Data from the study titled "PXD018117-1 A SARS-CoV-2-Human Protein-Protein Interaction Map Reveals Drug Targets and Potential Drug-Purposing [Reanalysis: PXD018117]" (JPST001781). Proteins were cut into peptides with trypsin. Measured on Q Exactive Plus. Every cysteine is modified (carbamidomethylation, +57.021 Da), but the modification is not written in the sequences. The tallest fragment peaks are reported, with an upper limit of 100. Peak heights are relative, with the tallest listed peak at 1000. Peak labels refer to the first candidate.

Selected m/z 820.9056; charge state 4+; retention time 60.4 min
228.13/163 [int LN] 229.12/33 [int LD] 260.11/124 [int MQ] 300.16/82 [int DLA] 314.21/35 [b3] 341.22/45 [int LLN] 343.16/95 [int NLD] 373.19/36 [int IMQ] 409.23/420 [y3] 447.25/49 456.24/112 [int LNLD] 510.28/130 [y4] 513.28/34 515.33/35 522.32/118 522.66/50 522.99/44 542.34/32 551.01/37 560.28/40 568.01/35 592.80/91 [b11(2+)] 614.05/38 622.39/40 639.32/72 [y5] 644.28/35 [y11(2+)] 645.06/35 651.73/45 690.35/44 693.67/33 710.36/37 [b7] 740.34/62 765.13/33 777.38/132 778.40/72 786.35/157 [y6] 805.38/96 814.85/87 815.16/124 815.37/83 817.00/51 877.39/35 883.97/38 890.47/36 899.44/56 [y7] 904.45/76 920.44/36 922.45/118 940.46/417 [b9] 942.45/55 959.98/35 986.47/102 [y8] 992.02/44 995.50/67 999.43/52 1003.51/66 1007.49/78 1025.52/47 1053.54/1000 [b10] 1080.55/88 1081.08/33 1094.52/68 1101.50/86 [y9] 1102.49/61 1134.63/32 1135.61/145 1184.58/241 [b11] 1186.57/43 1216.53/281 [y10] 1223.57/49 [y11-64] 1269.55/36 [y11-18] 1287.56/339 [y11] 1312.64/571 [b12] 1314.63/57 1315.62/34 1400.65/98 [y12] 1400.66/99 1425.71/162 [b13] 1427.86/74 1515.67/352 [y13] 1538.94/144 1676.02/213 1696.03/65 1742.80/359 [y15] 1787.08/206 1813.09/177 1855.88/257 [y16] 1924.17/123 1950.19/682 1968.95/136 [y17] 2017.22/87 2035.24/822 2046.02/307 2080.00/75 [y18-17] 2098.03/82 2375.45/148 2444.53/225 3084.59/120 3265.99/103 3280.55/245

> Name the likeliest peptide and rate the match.
SLIAGHMTEIMQLLNLDLADDSLM(ox)ETPHR (very strong)

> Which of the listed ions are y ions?
y3, y4, y5, y6, y7, y8, y9, y10, y11, y12, y13, y15, y16 and y17.